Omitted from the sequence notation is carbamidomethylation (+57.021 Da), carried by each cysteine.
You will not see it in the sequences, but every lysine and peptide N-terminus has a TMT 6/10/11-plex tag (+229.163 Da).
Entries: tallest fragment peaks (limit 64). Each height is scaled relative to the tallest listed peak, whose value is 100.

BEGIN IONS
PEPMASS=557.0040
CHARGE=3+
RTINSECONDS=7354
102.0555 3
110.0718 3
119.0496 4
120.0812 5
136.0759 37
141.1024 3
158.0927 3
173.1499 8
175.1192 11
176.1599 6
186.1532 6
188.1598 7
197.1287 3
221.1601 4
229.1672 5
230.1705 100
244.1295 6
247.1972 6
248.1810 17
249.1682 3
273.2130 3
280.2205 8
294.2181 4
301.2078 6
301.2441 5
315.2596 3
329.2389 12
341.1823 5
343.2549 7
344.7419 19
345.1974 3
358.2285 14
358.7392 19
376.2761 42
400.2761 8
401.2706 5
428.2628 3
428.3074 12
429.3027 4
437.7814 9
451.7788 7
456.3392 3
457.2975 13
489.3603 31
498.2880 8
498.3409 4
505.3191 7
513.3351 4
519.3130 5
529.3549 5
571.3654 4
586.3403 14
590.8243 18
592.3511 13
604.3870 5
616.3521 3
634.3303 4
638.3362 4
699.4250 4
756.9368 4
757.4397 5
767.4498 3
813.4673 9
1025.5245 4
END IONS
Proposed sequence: KEWYDIK
Chance of being right: 99%
Formula: C71[13C]12H128N13[15N]3O19 | Explained intensity: 44% | Cleavages seen: 6 of 6 | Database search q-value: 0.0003 | Measured neutral mass: 1667.990 Da | Stretches of unproven order: none
Peak identities:
m/z 376.2761: y1+
m/z 489.3603: y2+
m/z 604.3870: y3+
m/z 767.4498: y4+
m/z 294.2181: b1++
m/z 358.7392: b2++
m/z 451.7788: b3++
m/z 590.8243: b5++
m/z 102.0555: imm(E)
m/z 136.0759: imm(Y)
m/z 230.1705: whole tag

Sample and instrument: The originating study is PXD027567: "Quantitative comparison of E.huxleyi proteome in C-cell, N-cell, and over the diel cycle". Organism: Emiliania huxleyi. The protein sample was treated with trypsin for digestion. These are HCD spectra acquired on Q Exactive HF.